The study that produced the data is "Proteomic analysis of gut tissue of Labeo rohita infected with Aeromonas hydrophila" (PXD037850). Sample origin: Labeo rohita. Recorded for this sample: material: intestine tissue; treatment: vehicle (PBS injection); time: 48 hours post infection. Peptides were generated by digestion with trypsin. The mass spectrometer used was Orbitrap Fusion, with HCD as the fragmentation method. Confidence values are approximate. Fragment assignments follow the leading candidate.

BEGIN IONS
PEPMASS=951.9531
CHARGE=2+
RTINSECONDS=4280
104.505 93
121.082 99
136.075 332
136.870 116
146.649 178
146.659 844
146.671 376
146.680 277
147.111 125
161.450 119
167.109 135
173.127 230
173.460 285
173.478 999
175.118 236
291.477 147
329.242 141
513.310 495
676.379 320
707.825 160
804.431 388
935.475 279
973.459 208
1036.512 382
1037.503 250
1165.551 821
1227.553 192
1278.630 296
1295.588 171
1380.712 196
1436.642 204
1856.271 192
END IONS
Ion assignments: {"175.118": "y1", "513.310": "y4", "676.379": "y5", "804.431": "y6", "935.475": "y7", "1036.512": "y8", "1165.551": "y9", "1278.630": "y10", "136.075": "imm Y"}
Possible peptides:
#1 SAYDSTIETMQYPQIR (almost certain)
Elemental formula: C82H127N21O29S | Precursor error: +4.6 ppm | Bonds covered: 8 of 15 | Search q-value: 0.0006 | Protein's organism: Labeo rohita | Observed mass: 1901.892 Da | Residues whose order the peaks leave open: S1-T6, P13-I15